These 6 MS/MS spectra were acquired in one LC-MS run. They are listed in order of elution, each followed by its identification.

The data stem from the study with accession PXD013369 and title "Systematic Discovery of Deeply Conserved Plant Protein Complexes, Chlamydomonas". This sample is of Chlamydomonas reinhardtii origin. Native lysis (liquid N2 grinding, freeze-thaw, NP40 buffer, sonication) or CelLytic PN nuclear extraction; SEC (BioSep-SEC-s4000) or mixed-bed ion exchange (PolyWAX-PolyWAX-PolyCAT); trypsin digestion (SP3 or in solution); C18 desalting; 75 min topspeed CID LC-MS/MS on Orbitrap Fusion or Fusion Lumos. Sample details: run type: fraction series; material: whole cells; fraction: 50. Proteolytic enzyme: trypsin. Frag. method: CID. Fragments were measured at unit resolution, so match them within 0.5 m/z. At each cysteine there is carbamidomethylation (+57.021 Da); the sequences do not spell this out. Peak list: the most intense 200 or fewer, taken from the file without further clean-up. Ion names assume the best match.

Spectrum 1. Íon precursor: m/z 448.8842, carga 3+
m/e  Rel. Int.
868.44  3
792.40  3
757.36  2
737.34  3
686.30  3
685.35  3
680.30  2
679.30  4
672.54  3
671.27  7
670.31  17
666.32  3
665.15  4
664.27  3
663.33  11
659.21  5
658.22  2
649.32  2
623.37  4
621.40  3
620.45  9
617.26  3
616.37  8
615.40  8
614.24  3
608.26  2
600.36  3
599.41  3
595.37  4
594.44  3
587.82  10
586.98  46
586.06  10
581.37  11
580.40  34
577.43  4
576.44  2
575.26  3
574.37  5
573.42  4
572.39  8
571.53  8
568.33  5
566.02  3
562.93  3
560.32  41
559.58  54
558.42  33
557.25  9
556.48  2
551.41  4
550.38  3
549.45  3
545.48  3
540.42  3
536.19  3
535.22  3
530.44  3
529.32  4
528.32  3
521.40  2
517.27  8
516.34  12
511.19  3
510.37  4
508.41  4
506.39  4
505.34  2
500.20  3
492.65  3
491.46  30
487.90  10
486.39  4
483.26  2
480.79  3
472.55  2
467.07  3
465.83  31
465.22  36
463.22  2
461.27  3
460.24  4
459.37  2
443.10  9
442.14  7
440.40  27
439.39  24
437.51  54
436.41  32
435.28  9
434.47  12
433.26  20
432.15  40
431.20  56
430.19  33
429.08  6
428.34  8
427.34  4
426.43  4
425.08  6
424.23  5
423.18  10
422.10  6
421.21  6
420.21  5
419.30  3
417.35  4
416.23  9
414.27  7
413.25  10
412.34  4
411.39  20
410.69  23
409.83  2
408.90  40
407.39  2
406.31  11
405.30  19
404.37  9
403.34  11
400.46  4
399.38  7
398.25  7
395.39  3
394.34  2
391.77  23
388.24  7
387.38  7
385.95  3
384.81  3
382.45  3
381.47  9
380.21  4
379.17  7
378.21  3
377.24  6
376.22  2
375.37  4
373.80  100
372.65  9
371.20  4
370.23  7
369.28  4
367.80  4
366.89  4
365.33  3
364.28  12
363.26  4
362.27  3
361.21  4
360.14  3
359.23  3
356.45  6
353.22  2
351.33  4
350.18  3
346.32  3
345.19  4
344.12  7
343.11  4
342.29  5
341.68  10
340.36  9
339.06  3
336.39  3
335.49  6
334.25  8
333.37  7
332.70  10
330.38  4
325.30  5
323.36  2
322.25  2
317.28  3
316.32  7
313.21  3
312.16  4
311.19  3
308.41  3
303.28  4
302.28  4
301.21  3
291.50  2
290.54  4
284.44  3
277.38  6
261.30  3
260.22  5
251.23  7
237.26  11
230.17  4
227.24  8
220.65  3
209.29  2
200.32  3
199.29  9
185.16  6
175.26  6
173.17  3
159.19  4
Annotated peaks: 586.98 (y9²⁺) | 408.90 (y6²⁺) | 465.22 (y7²⁺) | 580.40 (y4) | 558.42 (y8²⁺) | 391.77 (y9³⁺) | 581.37 (y4 13C) | 586.06 (b10²⁺) | 340.36 (y5²⁺) | 416.23 (b4) | 615.40 (y10²⁺)
Interpretation: DGGWIHVHMHR [0.99]

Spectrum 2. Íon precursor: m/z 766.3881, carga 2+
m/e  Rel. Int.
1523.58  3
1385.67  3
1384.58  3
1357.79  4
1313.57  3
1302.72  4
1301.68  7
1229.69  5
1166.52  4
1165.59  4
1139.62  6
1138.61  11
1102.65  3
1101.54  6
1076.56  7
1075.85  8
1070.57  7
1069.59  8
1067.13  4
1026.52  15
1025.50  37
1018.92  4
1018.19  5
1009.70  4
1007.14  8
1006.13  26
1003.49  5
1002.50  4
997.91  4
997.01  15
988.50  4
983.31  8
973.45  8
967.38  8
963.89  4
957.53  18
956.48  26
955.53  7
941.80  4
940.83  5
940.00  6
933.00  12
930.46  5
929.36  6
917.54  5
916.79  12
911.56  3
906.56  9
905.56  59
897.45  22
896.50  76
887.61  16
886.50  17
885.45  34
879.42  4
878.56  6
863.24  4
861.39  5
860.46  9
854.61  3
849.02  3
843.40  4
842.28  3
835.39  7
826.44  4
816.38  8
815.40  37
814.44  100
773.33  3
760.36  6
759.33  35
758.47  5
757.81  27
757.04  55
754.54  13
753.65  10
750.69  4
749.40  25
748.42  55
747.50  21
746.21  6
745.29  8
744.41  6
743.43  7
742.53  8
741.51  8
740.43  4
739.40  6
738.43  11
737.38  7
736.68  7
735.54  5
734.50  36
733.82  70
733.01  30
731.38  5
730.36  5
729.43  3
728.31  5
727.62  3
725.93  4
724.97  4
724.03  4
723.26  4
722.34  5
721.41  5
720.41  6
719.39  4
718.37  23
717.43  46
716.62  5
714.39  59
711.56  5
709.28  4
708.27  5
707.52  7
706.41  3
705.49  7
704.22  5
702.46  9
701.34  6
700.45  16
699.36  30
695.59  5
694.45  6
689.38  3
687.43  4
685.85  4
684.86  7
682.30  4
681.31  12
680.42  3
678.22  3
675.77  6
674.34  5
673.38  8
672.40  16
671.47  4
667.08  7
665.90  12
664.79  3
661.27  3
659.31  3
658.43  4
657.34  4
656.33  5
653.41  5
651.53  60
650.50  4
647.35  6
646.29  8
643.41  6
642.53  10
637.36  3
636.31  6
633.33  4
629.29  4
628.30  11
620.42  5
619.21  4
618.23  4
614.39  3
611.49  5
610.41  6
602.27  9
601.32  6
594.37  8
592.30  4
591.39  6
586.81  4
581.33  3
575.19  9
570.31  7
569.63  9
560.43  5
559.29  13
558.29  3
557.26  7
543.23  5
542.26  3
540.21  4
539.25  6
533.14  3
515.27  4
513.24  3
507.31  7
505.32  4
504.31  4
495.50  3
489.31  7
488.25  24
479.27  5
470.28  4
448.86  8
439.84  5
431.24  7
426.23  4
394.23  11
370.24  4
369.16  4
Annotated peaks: 896.50 (y8) | 651.53 (y11²⁺) | 757.04 (precursor-H2O²⁺) | 1025.50 (y9) | 759.33 (y7) | 897.45 (y8 13C) | 672.40 (y6) | 1026.52 (y9 13C) | 559.29 (y5) | 1138.61 (y10) | 394.23 (b3) | 860.46 (b7) | 973.45 (b8) | 673.38 (y6 13C) | 507.31 (b4) | 1301.68 (y11) | 431.24 (y4) | 1101.54 (b9) | 636.31 (b5) | 1139.62 (y10 13C) | 760.36 (y7 13C) | 479.27 (a4) | 560.43 (y5 13C) | 861.39 (b7 13C) | 1302.72 (y11 13C) | 773.33 (b6) | 1102.65 (b9 13C) | 637.36 (b5 13C)
Interpretation: MVYLEHSLQQGAR [0.99]

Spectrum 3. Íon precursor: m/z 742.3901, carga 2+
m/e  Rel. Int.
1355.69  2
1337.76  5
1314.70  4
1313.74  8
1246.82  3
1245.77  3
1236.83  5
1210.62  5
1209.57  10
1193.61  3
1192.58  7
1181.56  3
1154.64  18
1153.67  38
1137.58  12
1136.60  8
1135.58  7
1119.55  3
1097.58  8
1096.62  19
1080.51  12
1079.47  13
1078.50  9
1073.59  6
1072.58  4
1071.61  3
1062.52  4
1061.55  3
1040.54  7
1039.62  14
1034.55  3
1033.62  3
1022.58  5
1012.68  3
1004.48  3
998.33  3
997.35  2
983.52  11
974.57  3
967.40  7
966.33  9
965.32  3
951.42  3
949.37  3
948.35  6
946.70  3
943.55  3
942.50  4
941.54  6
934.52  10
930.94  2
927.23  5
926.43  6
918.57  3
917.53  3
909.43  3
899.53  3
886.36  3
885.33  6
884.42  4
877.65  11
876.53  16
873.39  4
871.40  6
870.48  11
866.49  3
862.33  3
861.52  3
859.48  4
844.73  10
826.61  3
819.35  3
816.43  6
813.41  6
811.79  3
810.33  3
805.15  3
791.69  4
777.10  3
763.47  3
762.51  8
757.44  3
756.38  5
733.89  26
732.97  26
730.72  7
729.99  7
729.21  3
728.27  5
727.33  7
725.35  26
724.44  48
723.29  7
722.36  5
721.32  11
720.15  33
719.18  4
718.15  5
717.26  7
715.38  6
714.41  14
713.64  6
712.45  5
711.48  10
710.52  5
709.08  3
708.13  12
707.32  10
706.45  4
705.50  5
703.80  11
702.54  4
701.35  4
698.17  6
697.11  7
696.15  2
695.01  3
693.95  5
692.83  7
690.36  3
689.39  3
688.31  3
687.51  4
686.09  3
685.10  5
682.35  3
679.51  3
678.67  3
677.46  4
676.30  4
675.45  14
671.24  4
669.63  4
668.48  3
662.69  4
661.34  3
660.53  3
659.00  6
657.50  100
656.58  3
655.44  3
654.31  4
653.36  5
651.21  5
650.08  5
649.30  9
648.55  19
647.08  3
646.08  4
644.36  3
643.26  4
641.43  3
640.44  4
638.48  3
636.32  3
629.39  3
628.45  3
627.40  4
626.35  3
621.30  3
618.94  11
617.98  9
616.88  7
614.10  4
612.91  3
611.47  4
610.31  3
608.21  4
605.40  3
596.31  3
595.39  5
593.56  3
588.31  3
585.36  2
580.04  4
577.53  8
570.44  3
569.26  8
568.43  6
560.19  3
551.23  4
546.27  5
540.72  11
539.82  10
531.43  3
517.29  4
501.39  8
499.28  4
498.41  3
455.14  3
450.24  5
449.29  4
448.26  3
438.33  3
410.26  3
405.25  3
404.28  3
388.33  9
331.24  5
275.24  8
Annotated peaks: 657.50 (y11²⁺) | 1153.67 (y10) | 1096.62 (y9) | 648.55 (y5) | 1154.64 (y10 13C) | 876.53 (y7) | 1039.62 (y8) | 1079.47 (b10-NH3) | 983.52 (b9) | 877.65 (y7 13C) | 1209.57 (b11) | 388.33 (y3) | 1078.50 (b10-H2O) | 966.33 (b9-NH3) | 1097.58 (y9 13C) | 1136.60 (y10-NH3) | 501.39 (y4) | 275.24 (y2) | 762.51 (y6) | 1313.74 (y11) | 1192.58 (b11-NH3) | 1040.54 (y8 13C) | 1337.76 (b12) | 1210.62 (b11 13C) | 331.24 (b3) | 1314.70 (y11 13C) | 608.21 (b6) | 819.35 (b8-NH3) | 1193.61 (b11-NH3 13C) | 763.47 (y6 13C)
Interpretation: GLCGGYNNFIIKK [0.99]

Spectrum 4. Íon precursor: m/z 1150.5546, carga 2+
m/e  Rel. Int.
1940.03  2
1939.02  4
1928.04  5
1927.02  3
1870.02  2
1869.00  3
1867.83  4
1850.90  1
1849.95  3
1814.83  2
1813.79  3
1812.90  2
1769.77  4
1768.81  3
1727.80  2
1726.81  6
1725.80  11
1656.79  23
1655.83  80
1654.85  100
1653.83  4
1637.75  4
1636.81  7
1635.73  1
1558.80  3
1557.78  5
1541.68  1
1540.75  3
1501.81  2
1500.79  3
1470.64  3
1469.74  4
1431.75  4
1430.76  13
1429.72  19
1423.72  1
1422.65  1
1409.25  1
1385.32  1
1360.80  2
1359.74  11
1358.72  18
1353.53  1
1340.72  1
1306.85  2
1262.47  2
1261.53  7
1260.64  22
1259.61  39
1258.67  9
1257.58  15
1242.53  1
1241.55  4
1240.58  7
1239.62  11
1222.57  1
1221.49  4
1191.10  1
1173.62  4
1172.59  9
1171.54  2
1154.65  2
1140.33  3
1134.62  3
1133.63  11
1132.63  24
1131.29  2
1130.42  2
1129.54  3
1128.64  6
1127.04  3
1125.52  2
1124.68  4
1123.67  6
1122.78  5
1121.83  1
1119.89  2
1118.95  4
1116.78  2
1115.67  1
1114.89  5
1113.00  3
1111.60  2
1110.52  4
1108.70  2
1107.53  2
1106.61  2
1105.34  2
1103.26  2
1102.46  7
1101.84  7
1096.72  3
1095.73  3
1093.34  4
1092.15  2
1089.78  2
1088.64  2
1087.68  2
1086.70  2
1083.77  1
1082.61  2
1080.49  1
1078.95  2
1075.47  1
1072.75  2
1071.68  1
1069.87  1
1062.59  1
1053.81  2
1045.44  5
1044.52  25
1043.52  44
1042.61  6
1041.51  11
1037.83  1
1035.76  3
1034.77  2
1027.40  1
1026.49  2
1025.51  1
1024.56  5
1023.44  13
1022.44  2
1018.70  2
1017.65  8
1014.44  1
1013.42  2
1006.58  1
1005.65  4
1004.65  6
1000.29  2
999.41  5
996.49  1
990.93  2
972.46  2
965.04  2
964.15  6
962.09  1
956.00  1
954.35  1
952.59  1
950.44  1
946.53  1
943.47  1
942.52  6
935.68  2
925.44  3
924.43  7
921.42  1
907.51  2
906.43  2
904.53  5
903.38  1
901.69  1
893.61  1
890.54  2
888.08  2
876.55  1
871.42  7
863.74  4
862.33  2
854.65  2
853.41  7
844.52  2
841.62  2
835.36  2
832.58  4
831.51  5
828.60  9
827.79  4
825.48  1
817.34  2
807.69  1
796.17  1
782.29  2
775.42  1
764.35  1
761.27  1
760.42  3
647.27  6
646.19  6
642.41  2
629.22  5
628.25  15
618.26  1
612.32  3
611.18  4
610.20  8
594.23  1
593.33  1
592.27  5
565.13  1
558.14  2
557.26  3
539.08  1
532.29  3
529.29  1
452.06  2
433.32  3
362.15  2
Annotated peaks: 1654.85 (y17) | 1655.83 (y17 13C) | 1043.52 (y10) | 1259.61 (y12) | 1044.52 (y10 13C) | 1260.64 (y12 13C) | 1429.72 (y14) | 1358.72 (y13) | 1257.58 (b16) | 628.25 (b9-H2O) | 1430.76 (y14 13C) | 1023.44 (b14-H2O) | 1725.80 (y18) | 1239.62 (b16-H2O) | 1359.74 (y13 13C) | 1041.51 (b14) | 1172.59 (y11) | 1258.67 (b16 13C) | 1240.58 (b16-H2O 13C) | 853.41 (b12-H2O) | 871.42 (b12) | 924.43 (b13-H2O) | 1636.81 (y17-H2O) | 647.27 (y6) | 1042.61 (b14 13C) | 646.19 (b9) | 1128.64 (b15) | 1726.81 (y18 13C) | 942.52 (b13) | 831.51 (y8) | 1024.56 (b14-H2O 13C) | 629.22 (b9-H2O 13C) | 1557.78 (y16) | 1867.83 (b22) | 1110.52 (b15-H2O) | 1469.74 (b18) | 1173.62 (y11 13C) | 1939.02 (b23) | 1653.83 (b20) | 760.42 (y7) | 532.29 (y5) | 1500.79 (y15) | 1869.00 (b22 13C) | 1558.80 (y16 13C) | 925.44 (b13-H2O 13C) | 1849.95 (b22-H2O) | 1768.81 (b21) | 1470.64 (b18 13C) | 1129.54 (b15 13C) | 557.26 (b8-H2O) | 433.32 (y4) | 1927.02 (y21) | 1813.79 (y19 13C) | 1501.81 (y15 13C) | 782.29 (b11-H2O) | 1940.03 (b23 13C) | 1812.90 (y19) | 1111.60 (b15-H2O 13C) | 1850.90 (b22-H2O 13C) | 943.47 (b13 13C) | 761.27 (y7 13C)
Interpretation: GSSAAGGSAPGAAVSEPDALDVASQK [0.99]

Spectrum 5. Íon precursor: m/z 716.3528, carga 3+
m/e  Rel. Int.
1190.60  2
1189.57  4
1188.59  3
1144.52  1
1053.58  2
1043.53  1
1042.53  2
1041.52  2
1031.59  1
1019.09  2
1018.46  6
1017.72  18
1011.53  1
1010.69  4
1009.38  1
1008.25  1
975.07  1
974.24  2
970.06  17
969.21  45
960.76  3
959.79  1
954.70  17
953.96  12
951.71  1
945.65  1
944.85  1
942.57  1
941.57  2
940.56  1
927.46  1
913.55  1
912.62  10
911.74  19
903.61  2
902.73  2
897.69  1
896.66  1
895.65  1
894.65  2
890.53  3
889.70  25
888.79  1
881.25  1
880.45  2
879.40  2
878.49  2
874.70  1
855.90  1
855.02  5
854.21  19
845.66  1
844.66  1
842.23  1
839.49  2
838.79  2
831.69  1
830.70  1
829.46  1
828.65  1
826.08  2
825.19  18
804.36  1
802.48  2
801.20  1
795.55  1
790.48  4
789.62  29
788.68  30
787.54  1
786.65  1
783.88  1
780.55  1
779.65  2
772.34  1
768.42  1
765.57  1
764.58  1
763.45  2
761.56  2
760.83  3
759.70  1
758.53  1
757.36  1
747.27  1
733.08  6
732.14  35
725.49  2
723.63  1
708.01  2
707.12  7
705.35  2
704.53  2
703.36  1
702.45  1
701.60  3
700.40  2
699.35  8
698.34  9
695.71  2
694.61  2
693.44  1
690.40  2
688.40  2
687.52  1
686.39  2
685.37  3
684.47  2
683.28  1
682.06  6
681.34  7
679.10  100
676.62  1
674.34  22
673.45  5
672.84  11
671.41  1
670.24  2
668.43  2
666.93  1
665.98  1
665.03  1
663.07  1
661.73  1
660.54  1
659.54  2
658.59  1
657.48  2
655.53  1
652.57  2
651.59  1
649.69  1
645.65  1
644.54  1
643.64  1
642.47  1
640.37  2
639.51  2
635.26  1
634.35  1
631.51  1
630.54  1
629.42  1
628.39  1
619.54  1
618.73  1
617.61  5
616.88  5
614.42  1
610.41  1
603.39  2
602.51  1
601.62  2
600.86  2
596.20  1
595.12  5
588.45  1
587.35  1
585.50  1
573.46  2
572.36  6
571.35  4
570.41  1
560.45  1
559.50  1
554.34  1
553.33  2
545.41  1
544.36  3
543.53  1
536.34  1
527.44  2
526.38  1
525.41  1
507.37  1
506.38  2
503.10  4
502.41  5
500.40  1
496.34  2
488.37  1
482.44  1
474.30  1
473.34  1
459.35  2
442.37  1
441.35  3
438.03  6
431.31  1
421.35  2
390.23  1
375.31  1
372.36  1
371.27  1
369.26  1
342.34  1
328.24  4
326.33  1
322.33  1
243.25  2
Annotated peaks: 679.10 (y17³⁺) | 969.21 (y16²⁺) | 732.14 (y12²⁺) | 788.68 (y13²⁺) | 854.21 (y14²⁺) | 911.74 (y15²⁺) | 1017.72 (y17²⁺) | 681.34 (y11²⁺) | 572.36 (b5) | 616.88 (y10²⁺) | 441.35 (b4) | 685.37 (b6) | 573.46 (b5 13C) | 442.37 (b4 13C)
Interpretation: LPDDMLTENDEVRLPFSR [0.99]

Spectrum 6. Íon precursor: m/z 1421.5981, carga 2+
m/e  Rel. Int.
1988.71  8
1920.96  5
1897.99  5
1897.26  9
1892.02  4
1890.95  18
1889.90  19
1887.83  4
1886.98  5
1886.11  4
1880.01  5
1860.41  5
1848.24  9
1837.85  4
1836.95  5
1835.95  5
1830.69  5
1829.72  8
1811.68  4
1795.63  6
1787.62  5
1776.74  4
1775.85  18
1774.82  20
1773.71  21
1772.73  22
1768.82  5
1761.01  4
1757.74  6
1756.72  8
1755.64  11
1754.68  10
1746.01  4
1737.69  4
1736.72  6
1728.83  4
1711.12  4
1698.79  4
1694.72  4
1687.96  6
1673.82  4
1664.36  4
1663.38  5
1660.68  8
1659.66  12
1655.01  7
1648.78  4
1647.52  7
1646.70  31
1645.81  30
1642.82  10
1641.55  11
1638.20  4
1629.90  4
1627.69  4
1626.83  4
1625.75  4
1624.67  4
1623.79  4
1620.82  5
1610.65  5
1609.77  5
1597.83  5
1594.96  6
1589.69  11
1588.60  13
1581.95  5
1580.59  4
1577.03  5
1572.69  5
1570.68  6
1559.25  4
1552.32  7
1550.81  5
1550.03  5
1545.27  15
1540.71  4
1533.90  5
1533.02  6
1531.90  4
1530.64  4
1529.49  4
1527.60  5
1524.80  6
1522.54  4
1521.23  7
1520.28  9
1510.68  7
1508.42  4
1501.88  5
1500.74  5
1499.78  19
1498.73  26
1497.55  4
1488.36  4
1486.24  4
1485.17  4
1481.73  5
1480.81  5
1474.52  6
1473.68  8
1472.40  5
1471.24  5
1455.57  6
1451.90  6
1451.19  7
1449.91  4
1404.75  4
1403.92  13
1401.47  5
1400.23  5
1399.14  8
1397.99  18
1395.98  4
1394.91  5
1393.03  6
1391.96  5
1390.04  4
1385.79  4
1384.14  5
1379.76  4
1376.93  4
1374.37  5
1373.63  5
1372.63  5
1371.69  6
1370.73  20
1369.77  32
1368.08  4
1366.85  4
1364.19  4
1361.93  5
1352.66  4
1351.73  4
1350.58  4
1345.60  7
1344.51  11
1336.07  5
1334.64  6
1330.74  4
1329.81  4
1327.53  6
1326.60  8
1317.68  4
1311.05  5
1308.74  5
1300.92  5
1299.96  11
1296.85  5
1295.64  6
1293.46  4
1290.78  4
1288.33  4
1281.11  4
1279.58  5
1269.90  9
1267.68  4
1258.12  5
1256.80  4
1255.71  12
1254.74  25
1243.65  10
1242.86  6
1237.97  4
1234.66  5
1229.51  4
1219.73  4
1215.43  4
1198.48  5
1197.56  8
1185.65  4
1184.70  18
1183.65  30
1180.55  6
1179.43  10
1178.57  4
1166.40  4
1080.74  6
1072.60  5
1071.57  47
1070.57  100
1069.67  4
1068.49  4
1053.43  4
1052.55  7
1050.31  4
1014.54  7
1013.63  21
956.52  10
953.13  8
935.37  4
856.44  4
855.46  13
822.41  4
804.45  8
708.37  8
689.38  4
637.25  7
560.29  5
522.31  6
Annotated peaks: 1070.57 (y10) | 1071.57 (y10 13C) | 1369.77 (y13) | 1646.70 (y15 13C) | 1183.65 (y11) | 1645.81 (y15) | 1498.73 (y14) | 1254.74 (y12) | 1772.73 (b15) | 1013.63 (y9) | 1773.71 (b15 13C) | 1370.73 (y13 13C) | 1774.82 (y16) | 1499.78 (y14 13C) | 1889.90 (y17) | 1890.95 (y17 13C) | 1775.85 (y16 13C) | 1184.70 (y11 13C) | 855.46 (y7) | 1588.60 (b13) | 1255.71 (y12 13C) | 1659.66 (b14) | 1641.55 (b14-H2O) | 1299.96 (y23²⁺) | 1344.51 (b11) | 1589.69 (b13 13C) | 1755.64 (b15-H2O 13C) | 1179.43 (b10-H2O) | 956.52 (y8) | 1754.68 (b15-H2O) | 1660.68 (b14 13C) | 1473.68 (b12) | 1829.72 (b16) | 1197.56 (b10) | 708.37 (y6) | 1326.60 (b11-H2O) | 804.45 (b7-H2O) | 1052.55 (y10-H2O) | 1345.60 (b11 13C) | 1014.54 (y9 13C) | 1180.55 (b10-H2O 13C) | 1455.57 (b12-H2O) | 1474.52 (b12 13C) | 522.31 (y4) | 1327.53 (b11-H2O 13C) | 1570.68 (b13-H2O) | 1830.69 (b16 13C) | 1481.73 (y14-NH3) | 560.29 (b5-H2O) | 1198.48 (b10 13C) | 1351.73 (y13-H2O) | 856.44 (y7 13C) | 1053.43 (y10-H2O 13C) | 935.37 (b8-H2O) | 822.41 (b7) | 689.38 (b6-H2O)
Interpretation: EDLGYEDMDEFEDALGGTFADFLDK [0.99]